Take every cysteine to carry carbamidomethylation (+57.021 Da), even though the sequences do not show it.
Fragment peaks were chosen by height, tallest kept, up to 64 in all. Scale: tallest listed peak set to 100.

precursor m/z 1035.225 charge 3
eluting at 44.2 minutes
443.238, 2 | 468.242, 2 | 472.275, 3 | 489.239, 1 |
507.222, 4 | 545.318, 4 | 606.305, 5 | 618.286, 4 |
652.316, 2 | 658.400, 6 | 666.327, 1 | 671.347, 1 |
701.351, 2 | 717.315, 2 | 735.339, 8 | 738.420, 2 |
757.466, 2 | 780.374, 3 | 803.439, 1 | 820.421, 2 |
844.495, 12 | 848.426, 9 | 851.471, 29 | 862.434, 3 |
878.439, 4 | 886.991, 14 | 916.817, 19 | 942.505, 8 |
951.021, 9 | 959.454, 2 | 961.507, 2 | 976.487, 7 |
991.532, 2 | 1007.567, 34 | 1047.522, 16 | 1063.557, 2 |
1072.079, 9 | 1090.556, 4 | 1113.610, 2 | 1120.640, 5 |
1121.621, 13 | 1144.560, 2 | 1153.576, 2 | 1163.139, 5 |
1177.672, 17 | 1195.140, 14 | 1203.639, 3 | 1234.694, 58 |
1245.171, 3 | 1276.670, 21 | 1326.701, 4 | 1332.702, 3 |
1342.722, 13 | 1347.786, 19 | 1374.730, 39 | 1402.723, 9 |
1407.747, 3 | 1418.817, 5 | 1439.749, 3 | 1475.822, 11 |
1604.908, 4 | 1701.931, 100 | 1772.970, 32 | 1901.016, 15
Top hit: LLEPVYM(+15.99)VEIQAPEGALGGIYSVLNQKR, 0.99
Modified residues: oxidation on M7; Formula: C140H227N35O42S; Share of listed intensity explained: 85%; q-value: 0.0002; Measured neutral mass: 3102.653 Da; Order taken from the database: L1-E3, P4-V5, P13-E14, N25-R28
Peak annotations: int. EPVY (489.239); y4 (545.318); y5 (658.400); int. PVYM(+15.99)VE (735.339); y14^2 (738.420); y6 (757.466); y7 (844.495); y16^2 (851.471); b7 (862.434); y17^2 (886.991); y25^3 (916.817); y18-NH3^2 (942.505); y18^2 (951.021); b8 (961.507); y8 (1007.567); y20-NH3^2 (1063.557); y20^2 (1072.079); b9 (1090.556); y9 (1120.640); y21^2 (1121.621); y22-CH4SO^2 (1163.139); y10 (1177.672); y22^2 (1195.140); b10 (1203.639); y11 (1234.694); y23^2 (1276.670); y25-CH4SO^2 (1342.722); y12 (1347.786); y25^2 (1374.730); b12 (1402.723); y13 (1418.817); y14 (1475.822); y16 (1701.931); y17 (1772.970); y18 (1901.016)

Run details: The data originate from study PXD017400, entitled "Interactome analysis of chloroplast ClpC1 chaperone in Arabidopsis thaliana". The sample under study is from Arabidopsis thaliana. The sample: material: rosette leaf, StrepTactin affinity eluate. Protein cleavage by trypsin. Measured on Q Exactive.